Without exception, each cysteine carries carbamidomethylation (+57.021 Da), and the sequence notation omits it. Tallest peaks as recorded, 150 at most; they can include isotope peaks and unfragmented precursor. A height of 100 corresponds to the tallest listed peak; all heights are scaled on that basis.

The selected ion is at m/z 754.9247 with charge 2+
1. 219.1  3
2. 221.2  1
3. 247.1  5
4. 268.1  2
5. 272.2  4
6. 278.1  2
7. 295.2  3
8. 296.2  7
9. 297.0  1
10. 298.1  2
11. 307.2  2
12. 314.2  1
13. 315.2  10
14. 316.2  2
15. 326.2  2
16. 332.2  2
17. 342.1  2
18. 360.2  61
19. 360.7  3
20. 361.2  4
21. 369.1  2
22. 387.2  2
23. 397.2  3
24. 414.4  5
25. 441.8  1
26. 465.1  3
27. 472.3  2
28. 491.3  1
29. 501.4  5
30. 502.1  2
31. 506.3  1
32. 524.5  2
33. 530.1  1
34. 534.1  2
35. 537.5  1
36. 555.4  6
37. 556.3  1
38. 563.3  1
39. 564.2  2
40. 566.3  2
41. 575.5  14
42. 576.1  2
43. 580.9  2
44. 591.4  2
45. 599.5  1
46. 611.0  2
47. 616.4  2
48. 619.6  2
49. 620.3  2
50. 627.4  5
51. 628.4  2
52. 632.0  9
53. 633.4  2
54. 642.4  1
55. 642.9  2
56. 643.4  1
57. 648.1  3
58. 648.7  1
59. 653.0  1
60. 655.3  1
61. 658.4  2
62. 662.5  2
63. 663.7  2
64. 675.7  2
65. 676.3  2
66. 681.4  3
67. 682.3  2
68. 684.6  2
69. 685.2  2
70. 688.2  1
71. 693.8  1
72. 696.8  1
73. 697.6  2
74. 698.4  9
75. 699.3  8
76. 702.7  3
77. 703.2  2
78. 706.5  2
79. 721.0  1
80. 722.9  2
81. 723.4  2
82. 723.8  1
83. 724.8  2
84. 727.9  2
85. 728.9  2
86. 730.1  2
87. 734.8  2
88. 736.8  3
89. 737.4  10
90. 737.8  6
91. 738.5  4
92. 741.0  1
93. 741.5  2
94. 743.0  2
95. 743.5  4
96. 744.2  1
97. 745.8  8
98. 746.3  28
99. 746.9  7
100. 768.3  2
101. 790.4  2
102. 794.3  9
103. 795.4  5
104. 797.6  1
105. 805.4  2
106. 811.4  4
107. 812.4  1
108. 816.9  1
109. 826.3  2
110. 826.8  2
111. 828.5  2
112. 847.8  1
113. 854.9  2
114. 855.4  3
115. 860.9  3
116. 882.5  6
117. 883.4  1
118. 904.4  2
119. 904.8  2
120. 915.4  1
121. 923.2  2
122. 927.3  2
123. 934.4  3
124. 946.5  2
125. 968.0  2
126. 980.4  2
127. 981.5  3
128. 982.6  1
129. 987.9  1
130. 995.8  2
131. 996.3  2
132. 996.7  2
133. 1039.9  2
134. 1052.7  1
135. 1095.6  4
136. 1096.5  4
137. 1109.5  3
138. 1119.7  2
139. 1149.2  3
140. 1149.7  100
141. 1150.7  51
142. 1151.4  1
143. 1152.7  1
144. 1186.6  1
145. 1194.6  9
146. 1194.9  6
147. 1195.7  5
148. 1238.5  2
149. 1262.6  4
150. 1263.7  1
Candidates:
1) M[Oxidation]VIPGLNSPGLVPAK 0.99
Modified residues: oxidation on M1; Precursor error: -5.6 ppm; Share of listed intensity explained: 46%; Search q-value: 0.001; Protein's organism: Prymnesium parvum; Observed mass: 1507.835 Da; Residues whose order the peaks leave open: M1-V2, P4-L6, N7-S8, P9-L11, P13-K15
Peak labels:
- 219.1: a2
- 247.1: b2
- 315.2: y3
- 332.2: a3
- 360.2: b3
- 397.2: y4-NH3
- 414.4: y4
- 575.5: y12 2+
- 627.4: b6
- 628.4: b6 isotope
- 632.0: y13 2+
- 811.4: b8-NH3
- 812.4: b8-NH3 isotope
- 828.5: b8
- 882.5: y9
- 883.4: y9 isotope
- 1095.6: b11
- 1149.7: y12
- 1150.7: y12 isotope
- 1194.6: b12

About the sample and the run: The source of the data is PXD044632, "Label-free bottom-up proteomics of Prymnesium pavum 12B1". Sample from Prymnesium parvum. Proteins were cut into peptides with trypsin. Which instrument and fragmentation? Orbitrap Fusion and CID. Fragments were measured at unit resolution, so match them within 0.5 m/z.